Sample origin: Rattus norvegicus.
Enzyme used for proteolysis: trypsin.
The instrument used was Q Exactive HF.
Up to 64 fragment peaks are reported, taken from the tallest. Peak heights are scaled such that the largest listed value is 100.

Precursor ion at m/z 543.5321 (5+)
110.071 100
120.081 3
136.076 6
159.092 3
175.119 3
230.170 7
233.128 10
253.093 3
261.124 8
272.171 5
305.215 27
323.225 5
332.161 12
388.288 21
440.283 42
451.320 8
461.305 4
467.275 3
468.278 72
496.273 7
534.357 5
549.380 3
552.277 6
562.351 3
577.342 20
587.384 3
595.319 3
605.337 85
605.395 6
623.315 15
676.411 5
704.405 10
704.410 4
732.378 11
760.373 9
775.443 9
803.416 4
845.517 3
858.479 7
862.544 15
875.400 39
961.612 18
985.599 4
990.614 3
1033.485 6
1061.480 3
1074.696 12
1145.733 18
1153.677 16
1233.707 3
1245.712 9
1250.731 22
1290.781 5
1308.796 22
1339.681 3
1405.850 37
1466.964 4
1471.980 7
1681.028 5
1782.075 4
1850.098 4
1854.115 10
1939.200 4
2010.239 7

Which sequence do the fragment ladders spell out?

The precursor appears at m/z 543.5321 with charge 5+; its neutral mass is 2712.624 Da.

Here is the y series, read from the C-terminus and starting from water plus a proton (19.018):
y1 175.119: +156.101 = R
y2 272.171: +97.052 = P
y ion 862.544: +590.373 = a gap (residues unknown)
y ion 961.612: +99.068 = V
y ion 1074.696: +113.084 = L/I
y ion 1145.733: +71.037 = A
y ion 1939.200: +793.467 = a gap (residues unknown)
y ion 2010.239: +71.039 = A
What remains between the final y ion and the whole peptide (MH+)? 703.39 = a gap (residues unknown)

b ladder, read from the N-terminal end, beginning with a proton (1.007):
b1 468.278: +467.271 = Y with the terminal +304.21
b2 605.337: +137.059 = H
b3 704.405: +99.068 = V
b4 775.443: +71.038 = A
b6 1308.796: +533.353 = maybe K(+304.21) + T; order not shown
b7 1405.850: +97.054 = P

Given the precursor mass, the b ion at 1405.850 and the y ion at 1145.733 break bonds that are 163.06 apart: Y

From these steps alone: [TMTpro]-YHVA[gap 533.353]PYALV[gap 590.373]PR. L is written for L/I.

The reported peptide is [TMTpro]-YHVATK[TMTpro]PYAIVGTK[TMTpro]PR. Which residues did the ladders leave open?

The gap of 533.353 is TK[TMTpro], calculated 533.350.
The gap of 590.373 is GTK[TMTpro], calculated 590.371.
Its calculated mass is 2712.626 Da, and the precursor gives 2712.624.

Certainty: 0.99
Peak assignments:
immonium H 110.071
immonium Y 136.076
y1+ 175.119
int. PY-CO 233.128
int. PY 261.124
y2+ 272.171
cleaved tag 305.215
int. PYA 332.161
a1+ 440.283
b1+ 468.278
int. TK[TMTpro] 534.357
a2+ 577.342
int. ATK[TMTpro]-H2O 587.384
b2+ 605.337
int. ATK[TMTpro] 605.395
a3+ 676.411
b3+ 704.405
b4+ 775.443
y5-NH3+ 845.517
b5-H2O+ 858.479
y5+ 862.544
y6+ 961.612
y7+ 1074.696
y8+ 1145.733
b6-H2O+ 1290.781
b6+ 1308.796
b7+ 1405.850
y12+ 1939.200
y13+ 2010.239